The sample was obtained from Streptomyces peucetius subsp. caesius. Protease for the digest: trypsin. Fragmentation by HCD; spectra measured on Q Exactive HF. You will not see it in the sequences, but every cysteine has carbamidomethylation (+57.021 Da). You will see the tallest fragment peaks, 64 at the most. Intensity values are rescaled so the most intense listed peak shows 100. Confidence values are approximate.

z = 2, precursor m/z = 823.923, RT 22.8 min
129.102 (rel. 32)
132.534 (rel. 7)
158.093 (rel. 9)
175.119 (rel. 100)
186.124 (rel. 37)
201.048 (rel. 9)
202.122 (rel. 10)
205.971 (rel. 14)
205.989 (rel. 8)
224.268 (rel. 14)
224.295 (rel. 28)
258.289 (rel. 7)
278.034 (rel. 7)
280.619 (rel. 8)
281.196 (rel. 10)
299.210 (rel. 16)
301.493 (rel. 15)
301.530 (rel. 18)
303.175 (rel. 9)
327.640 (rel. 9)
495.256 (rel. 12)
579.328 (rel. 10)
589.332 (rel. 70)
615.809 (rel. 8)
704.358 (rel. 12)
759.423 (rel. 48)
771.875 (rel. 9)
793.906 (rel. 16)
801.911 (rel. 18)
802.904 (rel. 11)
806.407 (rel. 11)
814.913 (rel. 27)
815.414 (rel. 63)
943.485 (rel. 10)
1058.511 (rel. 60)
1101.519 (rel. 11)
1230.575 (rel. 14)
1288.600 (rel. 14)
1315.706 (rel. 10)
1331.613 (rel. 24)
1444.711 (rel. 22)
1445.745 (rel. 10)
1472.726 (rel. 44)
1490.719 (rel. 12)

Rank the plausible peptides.
  GKITEEERDATLER (0.99)

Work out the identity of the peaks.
{"y1-NH3": 158.093, "y1": 175.119, "b2": 186.124, "b3-H2O": 281.196, "b3": 299.210, "y8++": 495.256, "y5": 589.332, "b11++": 615.809, "y6": 704.358, "prec-H2O++": 814.913, "prec-NH3++": 815.414, "b8": 943.485, "b9": 1058.511, "y9-NH3": 1101.519, "y11-NH3": 1331.613, "b13": 1472.726}

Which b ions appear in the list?
b2, b3, b8, b9, b11 and b13.

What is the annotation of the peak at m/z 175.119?
m/z 175.119 represents y1, namely the last residue (R), charge 1+.

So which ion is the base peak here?
The ion at m/z 175.119 is y1, corresponding to the last residue (R), charge 1+.

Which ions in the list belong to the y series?
y1, y5, y6 and y8.